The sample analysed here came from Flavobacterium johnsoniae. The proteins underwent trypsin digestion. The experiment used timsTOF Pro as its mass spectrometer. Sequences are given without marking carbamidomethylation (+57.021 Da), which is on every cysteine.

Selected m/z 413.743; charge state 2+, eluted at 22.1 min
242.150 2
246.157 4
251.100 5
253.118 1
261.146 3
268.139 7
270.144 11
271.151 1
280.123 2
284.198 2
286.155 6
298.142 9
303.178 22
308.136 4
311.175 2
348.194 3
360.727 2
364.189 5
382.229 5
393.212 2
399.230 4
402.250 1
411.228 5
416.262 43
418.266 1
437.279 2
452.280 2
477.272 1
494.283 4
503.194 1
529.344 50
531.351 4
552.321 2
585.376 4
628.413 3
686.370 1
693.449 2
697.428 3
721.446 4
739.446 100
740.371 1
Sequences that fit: {"SQ(-17.03)VLLGAR": 0.70, "something else": 0.30}
Neutral mass: 825.471 Da
Ions assigned:
* 739.446 = y7
* 529.344 = y5
* 416.262 = y4
* 303.178 = y3
* 270.144 = a3
* 298.142 = b3
* 286.155 = y3-NH3
* 411.228 = b4
* 246.157 = y2
* 399.230 = y4-NH3
* 628.413 = y6
* 393.212 = b4-H2O
* 242.150 = int(LGA)
* 437.279 = int(Q(-17.03)VLL)
* 284.198 = int(LLG)